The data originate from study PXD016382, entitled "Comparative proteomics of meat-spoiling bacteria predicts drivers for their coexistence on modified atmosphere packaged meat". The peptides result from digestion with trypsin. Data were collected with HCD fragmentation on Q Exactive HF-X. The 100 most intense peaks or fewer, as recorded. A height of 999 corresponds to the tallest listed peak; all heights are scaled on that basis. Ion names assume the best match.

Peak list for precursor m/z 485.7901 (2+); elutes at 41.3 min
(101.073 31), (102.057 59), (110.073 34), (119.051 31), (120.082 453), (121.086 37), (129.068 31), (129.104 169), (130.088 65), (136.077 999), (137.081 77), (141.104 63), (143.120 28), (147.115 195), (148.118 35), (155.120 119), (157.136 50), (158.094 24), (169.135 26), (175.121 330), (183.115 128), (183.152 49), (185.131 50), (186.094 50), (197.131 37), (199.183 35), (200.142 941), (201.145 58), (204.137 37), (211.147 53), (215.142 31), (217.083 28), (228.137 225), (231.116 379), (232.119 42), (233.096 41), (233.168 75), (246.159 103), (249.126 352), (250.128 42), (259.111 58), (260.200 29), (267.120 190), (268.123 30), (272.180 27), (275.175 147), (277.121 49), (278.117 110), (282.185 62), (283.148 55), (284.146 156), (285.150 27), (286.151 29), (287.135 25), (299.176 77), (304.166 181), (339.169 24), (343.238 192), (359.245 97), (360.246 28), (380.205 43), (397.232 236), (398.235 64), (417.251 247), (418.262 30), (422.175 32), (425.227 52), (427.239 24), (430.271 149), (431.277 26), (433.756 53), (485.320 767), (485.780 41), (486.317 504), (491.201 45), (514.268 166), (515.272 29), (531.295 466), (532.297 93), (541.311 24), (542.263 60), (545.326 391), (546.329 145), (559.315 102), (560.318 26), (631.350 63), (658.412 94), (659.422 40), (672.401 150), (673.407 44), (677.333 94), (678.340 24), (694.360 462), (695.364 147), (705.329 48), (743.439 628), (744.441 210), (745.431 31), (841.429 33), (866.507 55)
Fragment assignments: 147.115 y1 | 343.238 y3 | 430.271 y4 | 559.315 y5 | 672.401 y6 | 743.439 y7 | 228.137 b2 | 299.176 b3 | 129.104 y1-18 | 130.088 y1-17 | 200.142 a2 | 102.057 E immonium | 148.118 y1+i | 201.145 a2+i | 431.277 y4+i | 560.318 y5+i | 673.407 y6+i | 744.441 y7+i
Assignment: NIAIESPVK
Chance of being right: 99%
PTMs: none; Theoretical neutral mass: 969.5495 Da; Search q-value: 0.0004; Measured neutral mass: 969.566 Da; Order not shown by the fragments: N1-I2, P7-V8